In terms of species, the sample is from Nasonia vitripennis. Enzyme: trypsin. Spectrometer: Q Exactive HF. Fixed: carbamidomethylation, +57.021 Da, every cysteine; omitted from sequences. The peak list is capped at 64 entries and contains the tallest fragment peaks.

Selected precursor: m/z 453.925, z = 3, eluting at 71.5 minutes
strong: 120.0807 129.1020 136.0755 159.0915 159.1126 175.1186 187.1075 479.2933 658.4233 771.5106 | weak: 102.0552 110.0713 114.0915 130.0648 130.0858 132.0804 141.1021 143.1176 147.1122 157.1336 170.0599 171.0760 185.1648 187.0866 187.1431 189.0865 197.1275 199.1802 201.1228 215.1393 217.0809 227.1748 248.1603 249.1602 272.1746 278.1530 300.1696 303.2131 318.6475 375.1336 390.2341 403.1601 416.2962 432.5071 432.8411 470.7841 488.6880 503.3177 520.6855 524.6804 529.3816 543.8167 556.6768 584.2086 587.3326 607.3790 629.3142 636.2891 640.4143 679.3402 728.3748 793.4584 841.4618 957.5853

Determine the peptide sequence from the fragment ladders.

The precursor at m/z 453.925 with charge 3+ has a neutral mass of 1358.753 Da.

y series (read from the C-terminus; start 19.018, water plus a proton):
y1 175.1186: +156.1008 = R
y2 303.2131: +128.0945 = K
y3 416.2962: +113.0831 = L/I
y4 529.3816: +113.0854 = L/I
y5 658.4233: +129.0417 = E
y6 771.5106: +113.0873 = L/I
y7 957.5853: +186.0747 = W
The whole peptide (MH+) lies 402.18 above the last y ion, matching a stretch that the mass alone does not identify

From these steps alone: {402.18}WLELLKR. Any L could be I.

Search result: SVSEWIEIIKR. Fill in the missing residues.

- SVSE: calculated 402.175, observed 402.18
Calculated mass 1358.756 Da; observed 1358.753 Da.

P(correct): 0.99
Ion assignments: 102.0552 = imm E, 159.0915 = imm W, 159.1126 = a2, 175.1186 = y1, 187.1075 = b2, 189.0865 = internal-SE-CO, 199.1802 = internal-II-CO, 217.0809 = internal-SE, 227.1748 = internal-II, 272.1746 = internal-WI-CO, 300.1696 = internal-WI, 303.2131 = y2, 403.1601 = internal-SEW, 416.2962 = y3, 470.7841 = y7-NH3^2, 479.2933 = y7^2, 529.3816 = y4, 543.8167 = y8^2, 587.3326 = y9^2, 640.4143 = y5-H2O, 658.4233 = y5, 771.5106 = y6, 957.5853 = y7